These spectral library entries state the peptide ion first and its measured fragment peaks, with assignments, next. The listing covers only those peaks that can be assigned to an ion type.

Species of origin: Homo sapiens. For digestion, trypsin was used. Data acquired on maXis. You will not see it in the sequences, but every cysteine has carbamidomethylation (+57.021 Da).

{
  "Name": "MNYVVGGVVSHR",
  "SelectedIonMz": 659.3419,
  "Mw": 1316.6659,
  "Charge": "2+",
  "peaks": [[246.09,39,"b2"],[377.18,71,"internal-NYV"],[382.19,29,"y3-NH3"],[399.21,45,"y3"],[409.15,308,"b3"],[491.19,78,"b4-NH3"],[498.28,179,"y4"],[508.23,128,"b4"],[597.35,78,"y5"],[654.36,165,"y6"],[711.39,1000,"y7"],[793.43,35,"y8-NH3"],[810.46,952,"y8"],[909.53,397,"y9"],[1072.59,280,"y10"],[1186.62,96,"y11"]]
}
Confidence in the match: 0.99